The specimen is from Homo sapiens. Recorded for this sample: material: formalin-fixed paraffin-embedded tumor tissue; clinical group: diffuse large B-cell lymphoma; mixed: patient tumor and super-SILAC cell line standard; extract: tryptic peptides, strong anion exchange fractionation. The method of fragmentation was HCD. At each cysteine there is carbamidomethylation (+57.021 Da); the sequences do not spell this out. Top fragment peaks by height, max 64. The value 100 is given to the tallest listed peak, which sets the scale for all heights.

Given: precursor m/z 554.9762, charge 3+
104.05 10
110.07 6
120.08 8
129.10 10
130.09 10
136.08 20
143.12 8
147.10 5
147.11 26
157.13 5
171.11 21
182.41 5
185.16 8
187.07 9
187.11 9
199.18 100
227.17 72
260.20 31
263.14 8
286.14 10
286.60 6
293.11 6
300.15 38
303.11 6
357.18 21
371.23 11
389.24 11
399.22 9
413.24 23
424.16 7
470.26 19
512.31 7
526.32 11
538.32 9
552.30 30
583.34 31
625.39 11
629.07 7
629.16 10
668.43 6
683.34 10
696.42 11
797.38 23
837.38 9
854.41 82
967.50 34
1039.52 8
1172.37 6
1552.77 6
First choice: ILLGEVALGNMYELK
Posterior probability: 99%
Alternatives: nothing close
Modified residues: none; Elemental formula: C76H127N17O22S; Precursor error: +0.3 ppm; Explained intensity: 79%; Protein's organism: Homo sapiens; Observed mass: 1661.907 Da
Ion assignments: {"imm M": 104.05, "y1-H2O": 129.10, "y1-NH3": 130.09, "imm Y": 136.08, "int(LG-CO)": 143.12, "y1": 147.11, "int(LG)": 171.11, "int(GE)": 187.07, "a2": 199.18, "b2": 227.17, "y2": 260.20, "int(GEV)": 286.14, "int(YE)": 293.11, "int(LGE)": 300.15, "int(GNM)": 303.11, "int(GEVA)": 357.18, "y3-H2O": 371.23, "y3": 389.24, "int(LGEV)": 399.22, "int(LLGE)": 413.24, "b5": 526.32, "y4": 552.30, "b6": 625.39, "y5": 683.34, "b7": 696.42, "y6": 797.38, "y7-NH3": 837.38, "y7": 854.41, "y8": 967.50}